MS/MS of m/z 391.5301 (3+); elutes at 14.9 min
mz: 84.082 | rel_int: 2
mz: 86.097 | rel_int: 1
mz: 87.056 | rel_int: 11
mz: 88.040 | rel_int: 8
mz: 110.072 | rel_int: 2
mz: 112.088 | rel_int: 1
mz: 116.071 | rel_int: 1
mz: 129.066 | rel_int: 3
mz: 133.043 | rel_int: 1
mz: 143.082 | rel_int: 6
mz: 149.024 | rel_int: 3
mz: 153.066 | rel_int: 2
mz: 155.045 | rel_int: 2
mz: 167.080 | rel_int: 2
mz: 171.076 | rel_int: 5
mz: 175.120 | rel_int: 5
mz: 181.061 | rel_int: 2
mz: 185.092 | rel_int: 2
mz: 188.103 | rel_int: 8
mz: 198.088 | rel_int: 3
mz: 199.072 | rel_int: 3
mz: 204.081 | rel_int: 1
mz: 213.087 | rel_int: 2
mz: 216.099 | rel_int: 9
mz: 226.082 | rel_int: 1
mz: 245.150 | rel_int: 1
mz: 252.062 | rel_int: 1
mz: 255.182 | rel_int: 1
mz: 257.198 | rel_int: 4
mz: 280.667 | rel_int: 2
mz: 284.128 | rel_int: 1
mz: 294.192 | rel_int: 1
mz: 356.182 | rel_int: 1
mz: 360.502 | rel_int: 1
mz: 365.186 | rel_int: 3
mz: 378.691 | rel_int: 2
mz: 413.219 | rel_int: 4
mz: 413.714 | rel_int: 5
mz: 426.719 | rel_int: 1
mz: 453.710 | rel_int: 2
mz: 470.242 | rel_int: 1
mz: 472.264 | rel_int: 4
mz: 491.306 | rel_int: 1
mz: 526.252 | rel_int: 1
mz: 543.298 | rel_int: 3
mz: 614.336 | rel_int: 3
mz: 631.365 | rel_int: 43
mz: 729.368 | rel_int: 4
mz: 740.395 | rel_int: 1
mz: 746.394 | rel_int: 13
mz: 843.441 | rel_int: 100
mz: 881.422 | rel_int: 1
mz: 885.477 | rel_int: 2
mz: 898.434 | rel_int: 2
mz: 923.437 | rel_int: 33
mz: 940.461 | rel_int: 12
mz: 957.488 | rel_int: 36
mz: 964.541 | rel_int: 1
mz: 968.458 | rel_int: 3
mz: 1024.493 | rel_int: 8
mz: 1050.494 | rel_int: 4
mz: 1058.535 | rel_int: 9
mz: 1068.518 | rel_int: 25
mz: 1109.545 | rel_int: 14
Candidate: NTNPDAASRAR, probability 0.99
Formula: C45H77N19O18; Calculated monoisotopic mass: 1171.5694 Da; Error: -0.8 ppm; Matched intensity: 68%; Backbone bonds with an ion: 8 of 10; Species: Homo sapiens; Observed mass: 1171.568 Da; Residues whose order the peaks leave open: S8-A10
Fragment ions:
mz,ion
87.06,a1
88.04,imm(D)
112.09,imm(R-NH3)
143.08,int(AA)
175.12,y1
185.09,int(PD-CO)
188.10,a2
198.09,b2-H2O
199.07,b2-NH3
213.09,int(PD)
216.10,b2
245.15,y4(2+)
280.67,y5(2+)
365.19,y7-NH3(2+)
413.22,y8-H2O(2+)
413.71,y8-NH3(2+)
470.24,y9-H2O(2+)
472.26,y4-NH3
543.30,y5-NH3
614.34,y6-NH3
631.37,y6
729.37,y7-NH3
746.39,y7
843.44,y8
940.46,y9-NH3
957.49,y9
1058.54,y10

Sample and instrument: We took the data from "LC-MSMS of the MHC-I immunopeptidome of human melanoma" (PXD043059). The sample was taken from Homo sapiens. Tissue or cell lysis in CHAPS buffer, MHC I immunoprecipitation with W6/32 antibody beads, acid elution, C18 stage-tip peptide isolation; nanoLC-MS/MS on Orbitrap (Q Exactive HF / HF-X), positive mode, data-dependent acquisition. The sample: extract: MHC class I immunoprecipitated peptides. Enzyme field: none; sample not digested.